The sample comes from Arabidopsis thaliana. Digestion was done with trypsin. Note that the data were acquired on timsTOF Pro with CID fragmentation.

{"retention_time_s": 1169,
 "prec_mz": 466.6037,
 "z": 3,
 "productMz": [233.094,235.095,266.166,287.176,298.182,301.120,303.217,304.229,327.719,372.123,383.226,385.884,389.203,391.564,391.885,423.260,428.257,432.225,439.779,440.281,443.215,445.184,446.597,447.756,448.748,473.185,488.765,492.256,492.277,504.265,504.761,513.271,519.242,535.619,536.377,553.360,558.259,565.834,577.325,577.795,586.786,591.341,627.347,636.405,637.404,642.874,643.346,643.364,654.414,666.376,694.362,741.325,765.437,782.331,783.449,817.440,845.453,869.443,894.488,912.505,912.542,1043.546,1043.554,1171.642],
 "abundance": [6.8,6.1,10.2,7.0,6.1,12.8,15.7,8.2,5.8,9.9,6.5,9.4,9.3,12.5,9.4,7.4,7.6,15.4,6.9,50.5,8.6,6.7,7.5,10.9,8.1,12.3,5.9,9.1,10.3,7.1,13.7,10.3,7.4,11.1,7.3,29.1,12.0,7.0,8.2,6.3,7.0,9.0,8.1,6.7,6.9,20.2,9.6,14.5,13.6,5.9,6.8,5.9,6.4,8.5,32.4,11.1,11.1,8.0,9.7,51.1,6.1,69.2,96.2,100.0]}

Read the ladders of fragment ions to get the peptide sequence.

Precursor m/z = 466.6037, charge = 3+, neutral mass = 1396.789 Da.

y series read C-terminus first; origin at water plus a proton (19.018):
y2 303.217: +284.199 = a gap that fits K + R (order open)
y3 440.281: +137.064 = H
y4 553.360: +113.079 = L/I
y5 654.414: +101.054 = T
y6 783.449: +129.035 = E
y7 912.505: +129.056 = E
y8 1043.546: +131.041 = M
y9 1171.642: +128.096 = K
Last y ion to MH+: 226.15 = perhaps L/I + L/I

So far the sequence reads [gap 226.15]KMEETLH[gap 284.199], with masses in place of the unread parts. Any L could be I.

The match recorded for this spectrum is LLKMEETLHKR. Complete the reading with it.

LL weighs 226.168, for the gap of 226.15.
KR weighs 284.196, for the gap of 284.199.
Calculated mass 1396.786 Da; observed 1396.789 Da.

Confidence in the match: high
Annotation: y2 at 303.217 | y3 at 440.281 | y4 at 553.360 | y5 at 654.414 | y6 at 783.449 | y7 at 912.505 | y8 at 1043.546 | y9 at 1171.642 | y10(2+) at 642.874 | b7 at 845.453 | y3-NH3 at 423.260 | y5-H2O at 636.405 | y6-H2O at 765.437 | y6-H2O(2+) at 383.226 | y7-H2O at 894.488 | y7-H2O(2+) at 447.756 | y8-H2O(2+) at 513.271 | y9-H2O(2+) at 577.325 | int HK at 266.166